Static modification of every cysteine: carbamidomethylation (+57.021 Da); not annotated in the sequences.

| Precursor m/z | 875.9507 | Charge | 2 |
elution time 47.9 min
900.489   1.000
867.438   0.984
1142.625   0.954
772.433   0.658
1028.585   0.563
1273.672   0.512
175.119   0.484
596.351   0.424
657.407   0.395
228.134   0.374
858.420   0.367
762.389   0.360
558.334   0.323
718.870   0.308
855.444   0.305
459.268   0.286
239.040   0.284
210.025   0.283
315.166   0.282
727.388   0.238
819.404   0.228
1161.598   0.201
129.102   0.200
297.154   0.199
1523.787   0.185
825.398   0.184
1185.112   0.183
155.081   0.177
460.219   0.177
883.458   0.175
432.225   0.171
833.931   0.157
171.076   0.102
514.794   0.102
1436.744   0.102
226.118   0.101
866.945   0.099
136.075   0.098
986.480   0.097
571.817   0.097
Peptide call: LNSYMNKQDVVNAVR
Reliability: firm, 99%
Alternatives: none close
PTMs: none; Elemental formula: C74H123N23O24S; Precursor mass error: +2.1 ppm; Bonds covered: 12 of 14; Neutral mass: 1749.887 Da
Interpreted peaks: 900.49 y8 | 867.44 precursor-NH3^2 | 1142.63 y10 | 772.43 y7 | 1028.59 y9 | 1273.67 y11 | 175.12 y1 | 657.41 y6 | 228.13 b2 | 762.39 y13^2 | 558.33 y5 | 718.87 y12^2 | 459.27 y4 | 315.17 b3 | 819.40 y14^2 | 297.15 b3-H2O | 460.22 b4-H2O | 883.46 y8-NH3 | 514.79 y9^2 | 1436.74 y12 | 866.95 precursor-H2O^2 | 136.08 imm. Y | 571.82 y10^2

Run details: Species: Homo sapiens. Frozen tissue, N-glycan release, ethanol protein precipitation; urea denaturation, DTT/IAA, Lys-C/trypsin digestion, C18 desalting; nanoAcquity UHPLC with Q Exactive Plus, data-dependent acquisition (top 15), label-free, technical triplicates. The sample: material: lung tissue; clinical group: adjacent non-malignant lung tissue; method: nanoLC-MS/MS, Q Exactive Plus, data-dependent, label-free. Dissociation method: HCD.